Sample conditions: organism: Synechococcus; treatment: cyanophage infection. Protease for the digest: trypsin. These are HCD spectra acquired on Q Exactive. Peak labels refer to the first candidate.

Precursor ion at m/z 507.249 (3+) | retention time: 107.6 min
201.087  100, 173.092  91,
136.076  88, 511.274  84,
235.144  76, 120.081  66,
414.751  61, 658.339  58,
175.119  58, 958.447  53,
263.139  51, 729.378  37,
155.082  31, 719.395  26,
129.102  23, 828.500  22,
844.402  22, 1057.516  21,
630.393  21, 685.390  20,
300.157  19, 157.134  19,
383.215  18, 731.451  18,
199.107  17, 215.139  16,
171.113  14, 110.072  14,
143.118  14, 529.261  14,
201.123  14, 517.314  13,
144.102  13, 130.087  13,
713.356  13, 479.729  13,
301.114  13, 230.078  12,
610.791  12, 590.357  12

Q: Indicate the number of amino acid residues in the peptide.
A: Number of residues: 14.

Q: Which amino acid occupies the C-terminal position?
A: Arginine [R].

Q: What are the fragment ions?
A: 110.072 (imm(H)), 120.081 (imm(F)), 136.076 (imm(Y)), 173.092 (a2), 175.119 (y1), 201.087 (b2), 230.078 (int(ND)), 235.144 (int(VY-CO)), 263.139 (int(VY)), 300.157 (b3), 301.114 (int(NDA)), 383.215 (y3), 479.729 (y9^2), 511.274 (y5), 529.261 (y10^2), 610.791 (y11^2), 658.339 (y6), 729.378 (y7), 844.402 (y8), 958.447 (y9), 1057.516 (y10)

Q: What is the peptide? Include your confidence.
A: AEVYVNDAFGAAHR - confident